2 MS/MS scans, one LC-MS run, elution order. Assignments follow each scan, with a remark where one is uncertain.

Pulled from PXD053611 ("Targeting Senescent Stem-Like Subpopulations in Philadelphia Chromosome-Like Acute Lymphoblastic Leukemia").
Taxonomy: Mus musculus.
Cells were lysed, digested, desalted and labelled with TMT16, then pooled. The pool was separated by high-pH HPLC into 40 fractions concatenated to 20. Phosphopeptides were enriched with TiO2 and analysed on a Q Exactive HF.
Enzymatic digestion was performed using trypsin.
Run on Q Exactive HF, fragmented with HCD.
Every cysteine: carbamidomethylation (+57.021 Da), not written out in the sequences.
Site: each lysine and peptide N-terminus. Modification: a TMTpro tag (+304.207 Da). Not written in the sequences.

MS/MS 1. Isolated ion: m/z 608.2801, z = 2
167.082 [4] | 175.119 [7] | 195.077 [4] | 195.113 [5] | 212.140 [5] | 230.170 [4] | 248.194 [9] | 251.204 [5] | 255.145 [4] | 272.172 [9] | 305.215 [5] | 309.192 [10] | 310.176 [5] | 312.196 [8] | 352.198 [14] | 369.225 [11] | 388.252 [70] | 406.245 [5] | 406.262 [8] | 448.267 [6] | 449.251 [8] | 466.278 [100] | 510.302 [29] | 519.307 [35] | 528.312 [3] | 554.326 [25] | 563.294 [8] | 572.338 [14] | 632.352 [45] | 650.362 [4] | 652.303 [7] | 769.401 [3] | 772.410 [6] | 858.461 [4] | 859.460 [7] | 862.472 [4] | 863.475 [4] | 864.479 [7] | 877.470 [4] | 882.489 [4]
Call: T[Phospho]PS[Phospho]PPPR
Reliability: very likely
Calculated monoisotopic mass: 1214.5422 Da
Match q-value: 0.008
Peak annotations:
m/z 466.278: y4
m/z 632.352: y6-H3PO4
m/z 352.198: y3-NH3
m/z 369.225: y3
m/z 272.172: y2
m/z 449.251: y4-NH3
m/z 175.119: y1
m/z 652.303: b3-H3PO4
m/z 448.267: y4-H2O
m/z 305.215: tag ion
m/z 255.145: y2-NH3

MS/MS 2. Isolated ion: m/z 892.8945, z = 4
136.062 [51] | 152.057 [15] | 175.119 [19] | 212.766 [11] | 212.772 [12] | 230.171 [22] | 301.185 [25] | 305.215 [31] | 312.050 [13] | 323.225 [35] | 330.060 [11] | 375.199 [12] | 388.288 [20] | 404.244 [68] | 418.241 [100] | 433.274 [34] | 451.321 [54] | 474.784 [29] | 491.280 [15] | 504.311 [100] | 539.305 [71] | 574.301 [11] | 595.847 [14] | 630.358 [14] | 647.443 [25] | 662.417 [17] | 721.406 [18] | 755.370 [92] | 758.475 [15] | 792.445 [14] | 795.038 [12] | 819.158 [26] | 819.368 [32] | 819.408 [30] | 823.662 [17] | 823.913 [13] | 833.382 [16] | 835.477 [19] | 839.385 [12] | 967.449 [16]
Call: SLDTARGM[Oxidation]S[Phospho]LY[Phospho]EEEEVEAEVFGEERGR
Reliability: toss-up
Peak annotations:
m/z 305.215: tag ion
m/z 474.784: b6(2+)
m/z 175.119: y1
m/z 721.406: b4
m/z 833.382: y7-NH3
m/z 792.445: b5